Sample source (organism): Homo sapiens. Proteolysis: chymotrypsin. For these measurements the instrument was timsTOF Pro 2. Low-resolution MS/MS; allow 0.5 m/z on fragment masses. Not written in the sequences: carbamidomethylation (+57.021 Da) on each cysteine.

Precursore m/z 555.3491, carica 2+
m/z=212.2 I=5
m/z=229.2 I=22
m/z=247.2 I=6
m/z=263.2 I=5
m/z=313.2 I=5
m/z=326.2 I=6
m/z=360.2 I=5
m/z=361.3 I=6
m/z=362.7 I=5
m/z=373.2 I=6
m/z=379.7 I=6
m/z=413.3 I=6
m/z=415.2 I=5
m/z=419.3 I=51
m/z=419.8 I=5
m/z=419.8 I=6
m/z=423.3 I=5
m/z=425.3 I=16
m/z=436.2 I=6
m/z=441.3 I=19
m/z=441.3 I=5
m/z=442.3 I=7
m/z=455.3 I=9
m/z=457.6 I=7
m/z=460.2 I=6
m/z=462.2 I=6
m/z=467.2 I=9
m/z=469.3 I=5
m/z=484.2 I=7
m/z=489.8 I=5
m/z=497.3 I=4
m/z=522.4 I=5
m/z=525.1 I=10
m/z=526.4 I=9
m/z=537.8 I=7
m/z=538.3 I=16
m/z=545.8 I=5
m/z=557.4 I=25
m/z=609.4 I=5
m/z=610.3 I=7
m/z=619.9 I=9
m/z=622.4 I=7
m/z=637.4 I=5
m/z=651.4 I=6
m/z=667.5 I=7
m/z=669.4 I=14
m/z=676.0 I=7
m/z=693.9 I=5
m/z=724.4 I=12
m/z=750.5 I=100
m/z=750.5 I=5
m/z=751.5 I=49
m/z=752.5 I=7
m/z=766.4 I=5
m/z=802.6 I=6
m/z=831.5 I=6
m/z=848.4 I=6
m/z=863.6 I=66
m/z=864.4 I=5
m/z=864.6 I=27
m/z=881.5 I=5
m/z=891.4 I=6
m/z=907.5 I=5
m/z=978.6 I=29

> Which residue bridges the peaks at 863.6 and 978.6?
It works out to 115.0, which fits aspartate (D) (residue mass 115.0).

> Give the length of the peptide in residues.
It contains 11 residues.

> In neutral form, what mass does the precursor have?
Applying (m/z − 1.00728) × 2 yields 1108.684 Da.

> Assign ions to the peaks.
y2+ +DL (247.2), y3+ +L (360.2), y6+ +LPV (669.4), b5+ (441.3), b8+ +LPV (750.5), b9+ +L (863.6), b10+ +D (978.6), y2-H2O+ (229.2), y5-H2O+ (538.3), b5-H2O+ (423.3), a5+ (413.3), a6+ (526.4), b9+ iso1 (864.4)

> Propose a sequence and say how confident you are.
KAAAVLPVLDL
Match probability: 99%

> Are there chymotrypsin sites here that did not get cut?
Missed cleavage count: 1; located after L9.

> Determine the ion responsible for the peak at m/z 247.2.
m/z 247.2 is assigned as y2+, that is, the last 2 residues (DL), charge 1+.

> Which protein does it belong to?
NADH dehydrogenase [ubiquinone] flavoprotein 2, mitochondrial (NDUFV2, P19404), residues 75 to 85.

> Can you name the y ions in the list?
y2, y3 and y6.